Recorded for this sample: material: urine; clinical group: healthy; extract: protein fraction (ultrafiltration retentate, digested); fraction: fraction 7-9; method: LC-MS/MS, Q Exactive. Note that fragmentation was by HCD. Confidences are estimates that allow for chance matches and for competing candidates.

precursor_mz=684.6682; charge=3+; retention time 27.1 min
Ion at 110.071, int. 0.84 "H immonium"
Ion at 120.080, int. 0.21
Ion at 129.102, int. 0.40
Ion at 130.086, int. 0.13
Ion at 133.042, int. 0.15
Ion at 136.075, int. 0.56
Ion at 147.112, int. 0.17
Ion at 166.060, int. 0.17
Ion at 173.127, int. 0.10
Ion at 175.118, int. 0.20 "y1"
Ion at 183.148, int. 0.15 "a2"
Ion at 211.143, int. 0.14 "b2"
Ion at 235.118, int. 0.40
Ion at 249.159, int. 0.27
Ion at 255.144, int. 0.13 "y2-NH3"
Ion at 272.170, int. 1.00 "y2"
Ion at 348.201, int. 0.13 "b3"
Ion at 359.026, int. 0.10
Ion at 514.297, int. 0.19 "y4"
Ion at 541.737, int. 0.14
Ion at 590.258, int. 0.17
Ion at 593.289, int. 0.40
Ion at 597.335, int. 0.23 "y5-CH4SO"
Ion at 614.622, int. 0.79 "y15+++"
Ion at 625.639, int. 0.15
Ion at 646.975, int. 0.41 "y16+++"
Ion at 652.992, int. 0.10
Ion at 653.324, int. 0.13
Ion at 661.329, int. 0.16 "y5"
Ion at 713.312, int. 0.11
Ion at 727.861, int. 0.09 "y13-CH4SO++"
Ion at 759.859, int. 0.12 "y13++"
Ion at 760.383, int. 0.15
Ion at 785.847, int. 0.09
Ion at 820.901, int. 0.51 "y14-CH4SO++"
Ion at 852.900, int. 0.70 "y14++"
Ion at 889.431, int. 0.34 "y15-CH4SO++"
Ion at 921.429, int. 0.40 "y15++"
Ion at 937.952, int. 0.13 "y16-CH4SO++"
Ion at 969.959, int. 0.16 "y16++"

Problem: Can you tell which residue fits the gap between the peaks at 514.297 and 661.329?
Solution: gap=147.032; residue=methionine (M) with oxidation; residue mass=147.035

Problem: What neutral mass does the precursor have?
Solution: 2050.983 Da, found by subtracting 1.00728 from the m/z and multiplying the difference by 3.

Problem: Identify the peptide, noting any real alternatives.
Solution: IPHWERGEESAVM[Oxidation]LEPR (confidence 0.99)